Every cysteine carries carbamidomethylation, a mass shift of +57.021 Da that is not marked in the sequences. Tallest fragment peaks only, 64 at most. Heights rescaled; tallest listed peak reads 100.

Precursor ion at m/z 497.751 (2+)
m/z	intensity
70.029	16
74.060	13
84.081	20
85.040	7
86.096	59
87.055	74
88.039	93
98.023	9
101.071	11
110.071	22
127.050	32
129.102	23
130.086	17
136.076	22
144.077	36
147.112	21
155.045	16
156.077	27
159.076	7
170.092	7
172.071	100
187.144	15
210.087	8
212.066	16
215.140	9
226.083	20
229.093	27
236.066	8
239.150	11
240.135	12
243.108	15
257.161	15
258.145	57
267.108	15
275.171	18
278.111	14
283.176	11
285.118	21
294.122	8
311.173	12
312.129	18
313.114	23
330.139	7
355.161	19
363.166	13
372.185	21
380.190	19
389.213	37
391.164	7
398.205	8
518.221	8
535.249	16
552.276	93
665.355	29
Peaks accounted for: {"b(2)": 172.07, "y(4)": 552.28, "a(1)": 87.06, "L/I immonium": 86.10, "y(2)-NH3": 258.15, "y(3)": 389.21, "a(2)": 144.08, "y(5)": 665.36, "b(3)": 229.09, "y(1)-H2O": 129.10, "b(4)-NH3": 313.11, "Y immonium": 136.08, "y(1)": 147.11, "y(3)-NH3": 372.19, "K-NH3 immonium": 84.08, "y(2)": 275.17, "b(4)-H2O": 312.13, "y(1)-NH3": 130.09, "y(4)-NH3": 535.25, "b(3)-NH3": 212.07, "b(2)-NH3": 155.05, "internal NQ": 243.11, "internal TI-CO": 187.14, "y(2)-H2O": 257.16, "internal YN": 278.11, "T immonium": 74.06, "Q immonium": 101.07, "internal TI": 215.14, "b(4)": 330.14, "internal GT": 159.08}
Best match: NGGTIYNQK
Match confidence: very strong
Lower-ranked matches: none found
Formula: C42H67N13O15
Explained intensity: 67%
Bonds covered: 7 of 8
From protein: Immunoglobulin heavy variable V1-18 (Ighv1-18, A0A0A6YXN4)
Protein positions: 74-82
Taxon: Mus musculus
Neutral mass: 993.487 Da
Peptide ends: one end was not made by the enzyme

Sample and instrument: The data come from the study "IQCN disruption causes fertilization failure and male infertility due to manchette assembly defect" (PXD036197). Organism of origin: Mus musculus. Recorded for this sample: strain: C57BL/6J; material: testis; time: 8 weeks of age; extract: calmodulin immunoprecipitation eluate. The digesting enzyme was trypsin. Instrument for these spectra: Q Exactive HF. Multiply charged fragments may be listed at their singly charged m/z, since the data were charge-deconvoluted.